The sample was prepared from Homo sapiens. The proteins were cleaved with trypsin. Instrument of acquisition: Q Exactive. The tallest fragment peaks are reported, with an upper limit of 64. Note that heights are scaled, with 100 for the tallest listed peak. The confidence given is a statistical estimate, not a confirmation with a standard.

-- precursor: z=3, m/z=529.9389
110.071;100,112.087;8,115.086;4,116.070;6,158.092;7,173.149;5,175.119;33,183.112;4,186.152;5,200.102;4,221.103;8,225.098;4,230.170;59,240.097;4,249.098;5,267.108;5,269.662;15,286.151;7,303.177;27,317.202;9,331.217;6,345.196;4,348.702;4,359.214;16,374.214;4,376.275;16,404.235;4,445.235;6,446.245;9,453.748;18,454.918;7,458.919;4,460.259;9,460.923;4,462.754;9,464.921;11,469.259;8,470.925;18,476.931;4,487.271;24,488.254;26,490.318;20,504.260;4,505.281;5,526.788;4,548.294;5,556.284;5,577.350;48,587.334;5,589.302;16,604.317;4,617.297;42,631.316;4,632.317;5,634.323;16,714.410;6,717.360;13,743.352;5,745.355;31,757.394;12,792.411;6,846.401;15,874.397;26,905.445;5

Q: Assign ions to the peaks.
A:
110.07	Imm-H
225.10	int(HS)
230.17	whole tag
249.10	int(EH-H2O)
267.11	int(EH)
331.22	a1
348.70	y4-H2O^2
359.21	b1
376.28	y1
460.26	a2
488.25	b2
490.32	y2
577.35	y3
589.30	a3
617.30	b3
714.41	y4
717.36	a4
745.36	b4
846.40	a5
874.40	b5

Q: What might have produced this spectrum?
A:
#1 [TMT6plex]-EEEQEHSNK[TMT6plex] (confidence 99%)